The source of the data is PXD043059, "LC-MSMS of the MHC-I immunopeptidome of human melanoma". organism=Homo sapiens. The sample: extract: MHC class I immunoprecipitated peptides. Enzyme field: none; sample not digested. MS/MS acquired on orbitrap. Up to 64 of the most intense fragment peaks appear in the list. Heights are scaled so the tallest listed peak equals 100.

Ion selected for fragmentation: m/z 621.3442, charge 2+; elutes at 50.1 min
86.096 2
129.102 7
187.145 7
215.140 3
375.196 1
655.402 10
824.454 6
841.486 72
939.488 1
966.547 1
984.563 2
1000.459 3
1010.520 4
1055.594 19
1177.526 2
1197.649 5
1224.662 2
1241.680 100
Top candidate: TLADGPVRRAW (confidence 0.90)
Mods: none
Monoisotopic mass: 1240.6677 Da
Precursor error: +5.0 ppm
Intensity explained: 79%
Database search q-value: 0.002
Source protein: Kelch-like protein 22 (KLHL22, Q53GT1)
Protein's organism: Homo sapiens
Measured neutral mass: 1240.674 Da
Residues the ladder does not order: T1-L2, A3-D4, G5-R9, A10-W11
Matched peaks: {"immonium L/I": 86.096, "a2": 187.145, "b2": 215.140, "y7-NH3": 824.454, "y7": 841.486, "y8-NH3": 939.488, "b9": 966.547, "y9-NH3": 1010.520, "precursor": 1241.680}